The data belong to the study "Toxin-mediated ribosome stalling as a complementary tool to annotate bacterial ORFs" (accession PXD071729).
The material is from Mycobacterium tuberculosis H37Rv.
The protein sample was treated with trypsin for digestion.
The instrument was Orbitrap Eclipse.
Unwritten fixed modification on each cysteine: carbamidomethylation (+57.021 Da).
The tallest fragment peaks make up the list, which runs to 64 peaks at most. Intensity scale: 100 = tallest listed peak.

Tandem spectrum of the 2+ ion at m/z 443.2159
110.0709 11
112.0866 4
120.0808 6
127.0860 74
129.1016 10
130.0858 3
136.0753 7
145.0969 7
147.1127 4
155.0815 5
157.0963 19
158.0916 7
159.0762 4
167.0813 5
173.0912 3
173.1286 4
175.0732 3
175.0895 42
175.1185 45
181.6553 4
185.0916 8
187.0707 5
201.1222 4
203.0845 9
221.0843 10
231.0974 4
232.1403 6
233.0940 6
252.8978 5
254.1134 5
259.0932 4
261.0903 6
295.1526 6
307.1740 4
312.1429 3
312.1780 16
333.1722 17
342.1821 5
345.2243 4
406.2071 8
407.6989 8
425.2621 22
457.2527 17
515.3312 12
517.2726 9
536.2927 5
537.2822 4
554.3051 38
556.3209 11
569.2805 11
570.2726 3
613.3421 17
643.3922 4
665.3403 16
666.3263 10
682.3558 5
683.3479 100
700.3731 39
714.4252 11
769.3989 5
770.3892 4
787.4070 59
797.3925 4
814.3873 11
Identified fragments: y1 +R at 175.1185, y2 +H at 312.1780, y3 +L at 425.2621, y4 +E at 554.3051, y5 +E at 683.3479, y6 +M at 814.3873, y6(2+) at 407.6989, b2 +AM at 203.0845, y1-NH3 at 158.0916, y2-NH3 at 295.1526, y4-H2O at 536.2927, y4-NH3 at 537.2822, y5-H2O at 665.3403, y5-NH3 at 666.3263, y5-H2O(2+) at 333.1722, a2 at 175.0895, internal EE-CO at 231.0974, internal ME-CO at 233.0940, internal EE at 259.0932, internal ME at 261.0903, imm H at 110.0709, imm R-NH3 at 112.0866
Putative peptide: AMEELHR
Confidence: 99%
Error: -0.2 ppm | Matched intensity: 47% | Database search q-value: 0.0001 | Source protein: Ribosome-recycling factor (frr, P9WGY1) | Species: Mycobacterium tuberculosis | Neutral mass: 884.417 Da